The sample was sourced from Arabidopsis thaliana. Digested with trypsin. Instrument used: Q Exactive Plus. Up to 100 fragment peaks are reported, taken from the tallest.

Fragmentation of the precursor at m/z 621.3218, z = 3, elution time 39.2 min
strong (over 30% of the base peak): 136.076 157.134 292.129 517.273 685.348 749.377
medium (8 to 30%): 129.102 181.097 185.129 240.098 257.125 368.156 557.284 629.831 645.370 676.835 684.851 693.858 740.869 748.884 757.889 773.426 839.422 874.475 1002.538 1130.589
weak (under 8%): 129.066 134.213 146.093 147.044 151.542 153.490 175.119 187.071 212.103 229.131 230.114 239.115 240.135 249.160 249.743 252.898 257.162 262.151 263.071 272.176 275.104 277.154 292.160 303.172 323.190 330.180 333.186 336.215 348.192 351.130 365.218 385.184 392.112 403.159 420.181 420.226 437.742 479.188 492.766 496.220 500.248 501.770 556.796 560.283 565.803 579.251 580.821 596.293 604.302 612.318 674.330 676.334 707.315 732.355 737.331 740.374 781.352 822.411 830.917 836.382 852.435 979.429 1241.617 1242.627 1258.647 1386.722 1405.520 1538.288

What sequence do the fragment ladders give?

In neutral form, the 3+ precursor at m/z 621.3218 has a mass of 1860.944 Da.

y series read C-terminus first; origin at water plus a proton (19.018):
y1 175.119: +156.101 = R
y2 262.151: +87.032 = S
y3 333.186: +71.035 = A
y4 420.226: +87.040 = S
y5 517.273: +97.047 = P
y6 645.370: +128.097 = K
y7 773.426: +128.056 = Q
y8 874.475: +101.049 = T
y9 1002.538: +128.063 = Q
y10 1130.589: +128.051 = Q
y11 1258.647: +128.058 = Q
y12 1386.722: +128.075 = Q
Final y -> MH+: 475.23 = a gap that this step does not resolve

b ladder (N-terminus first), start = proton (1.007):
b2 185.129: +184.122 = tentatively A + L/I, order unknown
b3 348.192: +163.063 = Y
b5 604.302: +256.110 = a mass that would fit Q + Q

Across the two ladders, b 348.192 to the complement of y 1386.722: 128.04 = Q

From these steps alone: (184.122 Da)YQQQQQTQKPSASR.

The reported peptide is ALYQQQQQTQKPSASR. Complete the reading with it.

AL weighs 184.121, for the gap of 184.122.
Peptide mass: 1860.944 Da (calculated).

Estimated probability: 99%
Annotated peaks:
mz,ion
136.076,immonium Y
157.134,a2
175.119,y1
185.129,b2
212.103,int(QT-H2O)
229.131,int(QQ-CO)
230.114,int(QT)
249.160,int(LY-CO)
257.125,int(QQ)
257.162,int(QK)
262.151,y2
277.154,int(LY)
292.129,int(YQ)
323.190,y6++
330.180,b3-H2O
333.186,y3
348.192,b3
385.184,int(QQQ)
420.226,y4
437.742,y8++
492.766,y9-H2O++
500.248,y5-NH3
501.770,y9++
517.273,y5
556.796,y10-H2O++
557.284,y10-NH3++
565.803,y10++
604.302,b5
629.831,y11++
645.370,y6
684.851,y12-H2O++
685.348,y12-NH3++
693.858,y12++
748.884,y13-H2O++
749.377,y13-NH3++
757.889,y13++
773.426,y7
830.917,y14-NH3++
839.422,y14++
874.475,y8
1002.538,y9
1130.589,y10
1241.617,y11-NH3
1242.627,y11-NH3 iso1
1258.647,y11
1386.722,y12